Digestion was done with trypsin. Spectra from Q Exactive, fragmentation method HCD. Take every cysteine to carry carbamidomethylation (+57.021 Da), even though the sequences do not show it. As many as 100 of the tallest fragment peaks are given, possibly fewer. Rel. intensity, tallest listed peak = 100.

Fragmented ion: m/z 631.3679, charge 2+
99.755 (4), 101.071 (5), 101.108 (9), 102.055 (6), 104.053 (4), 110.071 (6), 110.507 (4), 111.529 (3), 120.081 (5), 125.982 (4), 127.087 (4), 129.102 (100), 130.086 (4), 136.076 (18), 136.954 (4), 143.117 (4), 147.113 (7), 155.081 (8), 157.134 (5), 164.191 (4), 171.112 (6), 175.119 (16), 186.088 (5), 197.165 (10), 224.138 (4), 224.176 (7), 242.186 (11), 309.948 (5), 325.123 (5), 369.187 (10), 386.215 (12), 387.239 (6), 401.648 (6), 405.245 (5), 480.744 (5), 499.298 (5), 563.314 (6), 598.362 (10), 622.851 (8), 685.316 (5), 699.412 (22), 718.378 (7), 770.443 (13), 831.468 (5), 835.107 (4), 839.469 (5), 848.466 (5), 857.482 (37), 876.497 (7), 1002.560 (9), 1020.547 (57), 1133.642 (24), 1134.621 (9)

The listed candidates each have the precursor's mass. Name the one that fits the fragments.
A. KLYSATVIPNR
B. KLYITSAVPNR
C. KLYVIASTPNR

A
Ion types: b and y; matched: 12 for A, 7 for B and 7 for C.

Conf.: 0.99
Peak assignments: 175.119 is y1, 386.215 is y3, 499.298 is y4, 598.362 is y5, 699.412 is y6, 770.443 is y7, 857.482 is y8, 1020.547 is y9, 1133.642 is y10, 242.186 is b2, 405.245 is b3, 563.314 is b5, 369.187 is y3-NH3, 839.469 is y8-H2O, 224.176 is b2-H2O, 387.239 is b3-H2O, 101.108 is a1, 622.851 is p-NH3++, 136.076 is imm. Y